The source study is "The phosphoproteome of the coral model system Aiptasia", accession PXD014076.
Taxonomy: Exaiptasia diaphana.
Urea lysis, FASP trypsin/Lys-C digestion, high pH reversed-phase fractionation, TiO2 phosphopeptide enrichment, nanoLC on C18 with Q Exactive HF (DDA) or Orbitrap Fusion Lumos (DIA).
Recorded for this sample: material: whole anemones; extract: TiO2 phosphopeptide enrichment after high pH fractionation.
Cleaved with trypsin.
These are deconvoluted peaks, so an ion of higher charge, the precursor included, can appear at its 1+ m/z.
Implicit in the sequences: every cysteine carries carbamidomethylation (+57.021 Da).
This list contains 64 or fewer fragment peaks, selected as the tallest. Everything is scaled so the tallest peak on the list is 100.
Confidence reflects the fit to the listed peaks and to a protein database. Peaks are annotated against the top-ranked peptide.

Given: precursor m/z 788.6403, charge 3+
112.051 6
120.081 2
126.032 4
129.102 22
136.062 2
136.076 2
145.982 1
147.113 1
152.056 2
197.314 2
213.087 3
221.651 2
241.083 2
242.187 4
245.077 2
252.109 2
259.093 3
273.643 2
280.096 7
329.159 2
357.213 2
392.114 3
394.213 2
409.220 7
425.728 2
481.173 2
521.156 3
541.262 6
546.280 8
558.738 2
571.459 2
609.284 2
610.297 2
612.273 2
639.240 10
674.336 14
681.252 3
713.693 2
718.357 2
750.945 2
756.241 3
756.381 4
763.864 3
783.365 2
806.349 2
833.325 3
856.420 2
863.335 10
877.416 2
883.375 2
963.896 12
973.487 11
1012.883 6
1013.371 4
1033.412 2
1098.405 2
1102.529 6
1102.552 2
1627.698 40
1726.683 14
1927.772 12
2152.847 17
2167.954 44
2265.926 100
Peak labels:
* 120.081 = immonium F
* 242.187 = b2
* 273.643 = y4(2+)
* 329.159 = y5-NH3(2+)
* 357.213 = b3
* 394.213 = y6(2+)
* 409.220 = y3
* 541.262 = b5-H3PO4
* 546.280 = y4
* 609.284 = y10(2+)
* 639.240 = b5
* 674.336 = y5
* 750.945 = y18(3+)
* 863.335 = y14(2+)
* 973.487 = y8
* 1012.883 = y17-H3PO4(2+)
* 1102.529 = y9
* 1627.698 = y14-H3PO4
* 2152.847 = y18-H3PO4
Top candidate: IKDS(+79.97)DPEDS(+79.97)DEGEIQHFSR
ID confidence: 0.99
Alternative assignments: -
Modified residues: phosphorylation on S4 and phosphorylation on S9; Molecular formula: C91H140N26O44P2; Calculated mass: 2362.8992 Da; Backbone bonds with an ion: 11 of 18; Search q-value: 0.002; Observed mass: 2362.899 Da